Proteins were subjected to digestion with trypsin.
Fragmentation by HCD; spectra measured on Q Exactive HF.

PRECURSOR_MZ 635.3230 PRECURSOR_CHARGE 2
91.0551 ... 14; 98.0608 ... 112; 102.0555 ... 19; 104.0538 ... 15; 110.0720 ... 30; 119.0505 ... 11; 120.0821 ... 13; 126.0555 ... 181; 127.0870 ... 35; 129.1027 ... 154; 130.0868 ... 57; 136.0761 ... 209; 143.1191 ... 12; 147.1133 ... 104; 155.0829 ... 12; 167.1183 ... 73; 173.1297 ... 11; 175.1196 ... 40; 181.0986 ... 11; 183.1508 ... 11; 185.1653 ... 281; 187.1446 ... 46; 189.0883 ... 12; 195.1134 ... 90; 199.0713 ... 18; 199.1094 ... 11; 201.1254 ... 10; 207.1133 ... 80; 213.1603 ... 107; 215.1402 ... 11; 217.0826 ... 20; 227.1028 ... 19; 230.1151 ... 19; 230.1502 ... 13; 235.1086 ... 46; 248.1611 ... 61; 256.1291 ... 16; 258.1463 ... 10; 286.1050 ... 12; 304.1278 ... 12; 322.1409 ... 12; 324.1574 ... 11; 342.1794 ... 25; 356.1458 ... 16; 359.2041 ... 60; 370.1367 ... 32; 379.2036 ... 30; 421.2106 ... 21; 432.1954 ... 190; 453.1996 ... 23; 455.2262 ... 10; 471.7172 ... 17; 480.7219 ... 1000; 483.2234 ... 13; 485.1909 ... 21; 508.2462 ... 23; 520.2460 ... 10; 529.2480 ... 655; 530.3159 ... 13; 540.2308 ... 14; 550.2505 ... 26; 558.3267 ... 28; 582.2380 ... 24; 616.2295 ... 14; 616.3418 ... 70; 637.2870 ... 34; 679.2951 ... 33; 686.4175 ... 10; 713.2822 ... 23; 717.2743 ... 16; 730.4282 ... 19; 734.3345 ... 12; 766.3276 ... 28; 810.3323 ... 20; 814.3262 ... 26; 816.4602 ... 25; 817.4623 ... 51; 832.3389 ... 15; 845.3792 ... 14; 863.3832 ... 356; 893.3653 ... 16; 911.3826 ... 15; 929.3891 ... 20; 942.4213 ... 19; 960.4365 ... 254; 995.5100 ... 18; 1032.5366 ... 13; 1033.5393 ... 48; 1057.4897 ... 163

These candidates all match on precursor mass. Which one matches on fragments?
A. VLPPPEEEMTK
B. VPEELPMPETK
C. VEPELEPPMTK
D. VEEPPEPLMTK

A, VLPPPEEEMTK.

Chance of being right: 99%
Fragment annotation: 147.1133 is y1; 248.1611 is y2; 379.2036 is y3; 508.2462 is y4; 637.2870 is y5; 766.3276 is y6; 863.3832 is y7; 432.1954 is y7(2+); 960.4365 is y8; 480.7219 is y8(2+); 1057.4897 is y9; 529.2480 is y9(2+); 213.1603 is b2; 129.1027 is y1-18; 130.0868 is y1-17; 230.1502 is y2-18; 845.3792 is y7-18; 942.4213 is y8-18; 471.7172 is y8-18(2+); 520.2460 is y9-18(2+); 185.1653 is a2; 167.1183 is int. PP-28; 195.1134 is int. PP; 199.1094 is int. PE-28; 227.1028 is int. PE; 324.1574 is int. PPE; 356.1458 is int. PEE; 421.2106 is int. PPPE; 453.1996 is int. PPEE; 485.1909 is int. PEEE; 550.2505 is int. PPPEE; 582.2380 is int. PPEEE; 616.2295 is int. PEEEM; 679.2951 is int. PPPEEE; 713.2822 is int. PPEEEM; 717.2743 is int. PEEEMT; 102.0555 is immonium E; 104.0538 is immonium M